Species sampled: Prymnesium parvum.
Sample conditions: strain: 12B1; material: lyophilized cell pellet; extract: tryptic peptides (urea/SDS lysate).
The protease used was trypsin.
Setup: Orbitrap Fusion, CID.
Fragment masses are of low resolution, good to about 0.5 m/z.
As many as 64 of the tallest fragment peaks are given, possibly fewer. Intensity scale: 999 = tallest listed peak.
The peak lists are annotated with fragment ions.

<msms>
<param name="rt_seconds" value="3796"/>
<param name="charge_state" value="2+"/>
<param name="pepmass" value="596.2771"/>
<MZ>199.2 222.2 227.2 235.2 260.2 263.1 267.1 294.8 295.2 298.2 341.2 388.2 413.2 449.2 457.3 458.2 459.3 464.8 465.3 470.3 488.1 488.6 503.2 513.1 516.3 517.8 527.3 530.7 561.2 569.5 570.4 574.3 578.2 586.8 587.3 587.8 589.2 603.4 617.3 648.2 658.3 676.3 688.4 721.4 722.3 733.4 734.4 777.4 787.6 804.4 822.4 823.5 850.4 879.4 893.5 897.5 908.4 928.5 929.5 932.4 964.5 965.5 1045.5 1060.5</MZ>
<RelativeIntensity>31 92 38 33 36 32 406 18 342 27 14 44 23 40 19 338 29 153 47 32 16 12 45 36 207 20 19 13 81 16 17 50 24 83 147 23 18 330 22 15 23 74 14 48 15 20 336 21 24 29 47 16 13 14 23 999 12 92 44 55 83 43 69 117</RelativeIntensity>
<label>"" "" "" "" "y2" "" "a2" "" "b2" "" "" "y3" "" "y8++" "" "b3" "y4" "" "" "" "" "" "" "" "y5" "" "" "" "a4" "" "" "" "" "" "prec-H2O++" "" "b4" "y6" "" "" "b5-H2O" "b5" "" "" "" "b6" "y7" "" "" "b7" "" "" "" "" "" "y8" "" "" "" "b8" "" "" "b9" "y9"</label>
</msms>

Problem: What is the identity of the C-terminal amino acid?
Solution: Lysine, written K.

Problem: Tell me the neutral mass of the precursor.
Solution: The expression (m/z − 1.00728) × 2 evaluates to 1190.540 Da.

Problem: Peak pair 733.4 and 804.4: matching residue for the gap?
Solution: The gap comes to 71.0. The residue that fits is alanine (A), residue mass 71.0.

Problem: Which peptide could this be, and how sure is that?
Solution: MYYMSGAQIK (0.99)